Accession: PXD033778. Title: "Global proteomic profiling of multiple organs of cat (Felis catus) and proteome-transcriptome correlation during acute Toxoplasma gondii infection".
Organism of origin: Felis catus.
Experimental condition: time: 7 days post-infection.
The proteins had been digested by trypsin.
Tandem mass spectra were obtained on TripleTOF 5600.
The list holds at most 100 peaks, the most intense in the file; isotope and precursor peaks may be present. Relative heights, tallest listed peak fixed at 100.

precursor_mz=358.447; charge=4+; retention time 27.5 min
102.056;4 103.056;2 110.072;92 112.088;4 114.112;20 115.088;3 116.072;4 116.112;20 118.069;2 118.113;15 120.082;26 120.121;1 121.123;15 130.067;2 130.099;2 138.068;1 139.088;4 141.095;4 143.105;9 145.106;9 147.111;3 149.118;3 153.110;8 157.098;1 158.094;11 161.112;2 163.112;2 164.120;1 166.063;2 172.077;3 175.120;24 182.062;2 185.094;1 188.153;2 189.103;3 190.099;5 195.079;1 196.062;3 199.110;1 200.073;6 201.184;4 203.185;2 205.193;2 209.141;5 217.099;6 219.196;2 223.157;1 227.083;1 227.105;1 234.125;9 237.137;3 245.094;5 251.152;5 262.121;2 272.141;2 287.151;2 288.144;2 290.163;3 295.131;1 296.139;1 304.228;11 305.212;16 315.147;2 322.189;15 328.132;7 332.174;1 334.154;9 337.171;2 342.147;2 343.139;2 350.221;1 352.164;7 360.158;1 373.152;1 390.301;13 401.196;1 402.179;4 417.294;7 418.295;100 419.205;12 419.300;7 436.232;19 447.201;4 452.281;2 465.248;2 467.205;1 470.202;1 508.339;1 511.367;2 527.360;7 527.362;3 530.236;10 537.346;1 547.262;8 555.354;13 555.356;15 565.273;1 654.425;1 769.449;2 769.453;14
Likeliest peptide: (+304.21)-LHVDPENFR
Confidence in the match: firm, 99%
Not ruled out: n/a
Theoretical neutral mass: 1429.7621 Da
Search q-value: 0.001
Measured neutral mass: 1429.759 Da
Residues the ladder does not order: none
Labelled peaks: 175.120 [y(1)]; 322.189 [y(2)]; 436.232 [y(3)]; 565.273 [y(4)]; 418.295 [b(1)]; 555.356 [b(2)]; 654.425 [b(3)]; 769.453 [b(4)]; 158.094 [y(1)-NH3]; 419.205 [y(3)-NH3]; 547.262 [y(4)-H2O]; 537.346 [b(2)-H2O]; 390.301 [a(1)]; 527.360 [a(2)]; 199.110 [internal PE-CO]; 209.141 [internal HV-CO]; 227.105 [internal PE]; 234.125 [internal NF-CO]; 237.137 [internal HV]; 262.121 [internal NF]; 352.164 [internal HVD]; 102.056 [E immonium]; 110.072 [H immonium]; 112.088 [R-NH3 immonium]; 305.212 [intact tag]; 114.112 [reporter]; 116.112 [reporter]; 118.113 [reporter]; 120.121 [reporter]; 121.123 [reporter]; 419.300 [b(1) 13C]